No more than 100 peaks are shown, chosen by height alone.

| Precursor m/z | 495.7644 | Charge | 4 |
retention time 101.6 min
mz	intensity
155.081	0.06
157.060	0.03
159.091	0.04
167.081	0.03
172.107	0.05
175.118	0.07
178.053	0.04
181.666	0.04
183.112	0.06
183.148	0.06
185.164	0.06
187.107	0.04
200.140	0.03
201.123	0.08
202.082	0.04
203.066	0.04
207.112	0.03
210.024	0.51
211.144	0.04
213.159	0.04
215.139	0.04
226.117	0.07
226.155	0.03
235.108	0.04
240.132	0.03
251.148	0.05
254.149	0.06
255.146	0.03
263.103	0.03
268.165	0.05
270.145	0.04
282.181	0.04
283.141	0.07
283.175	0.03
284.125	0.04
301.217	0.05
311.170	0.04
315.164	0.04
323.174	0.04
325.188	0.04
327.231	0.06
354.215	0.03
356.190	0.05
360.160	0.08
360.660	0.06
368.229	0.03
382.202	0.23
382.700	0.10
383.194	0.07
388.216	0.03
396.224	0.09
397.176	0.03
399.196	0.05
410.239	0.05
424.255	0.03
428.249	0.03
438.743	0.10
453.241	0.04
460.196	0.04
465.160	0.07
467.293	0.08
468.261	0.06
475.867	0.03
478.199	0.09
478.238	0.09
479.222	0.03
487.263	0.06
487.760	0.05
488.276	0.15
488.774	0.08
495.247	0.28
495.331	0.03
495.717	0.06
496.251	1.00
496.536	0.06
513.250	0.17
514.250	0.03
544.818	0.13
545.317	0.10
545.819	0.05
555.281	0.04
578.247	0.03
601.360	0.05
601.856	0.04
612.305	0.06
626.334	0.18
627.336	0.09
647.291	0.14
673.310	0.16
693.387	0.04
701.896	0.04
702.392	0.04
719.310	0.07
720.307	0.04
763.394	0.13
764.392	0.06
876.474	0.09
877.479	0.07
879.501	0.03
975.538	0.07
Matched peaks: 175.118 [y1]; 203.066 [b2]; 315.164 [internal-ISN]; 382.202 [y6 2+]; 382.700 [y6 2+ isotope]; 428.249 [internal-ISNL]; 438.743 [y7 2+]; 465.160 [b4]; 488.276 [y8 2+]; 488.774 [y8 2+ isotope]; 513.250 [y4]; 514.250 [y4 isotope]; 544.818 [y9 2+]; 545.317 [y9 2+ isotope]; 545.819 [y9 2+ 2nd isotope]; 578.247 [b5]; 601.360 [y10 2+]; 601.856 [y10 2+ isotope]; 626.334 [y5]; 627.336 [y5 isotope]; 693.387 [y12-NH3 2+]; 701.896 [y12 2+]; 702.392 [y12 2+ isotope]; 763.394 [y6]; 764.392 [y6 isotope]; 876.474 [y7]; 877.479 [y7 isotope]; 975.538 [y8]
Matches:
1. N(+0.98)SFN(+0.98)ISNLLVLHLSHNR (95%)
Modified residues: deamidation on N1 and deamidation on N4
Chemical formula: C87H138N26O27
Theoretical neutral mass: 1979.0225 Da
Share of listed intensity explained: 30%
Protein: Prolargin (PRELP, P51888)
Protein positions: 286-302
Measured neutral mass: 1979.028 Da

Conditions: Sampled organism(s): Homo sapiens. The sample: material: decellularized lung tissue. Digestion of the proteins employed trypsin. Mass spectrometer Orbitrap Fusion Lumos, fragmentation HCD.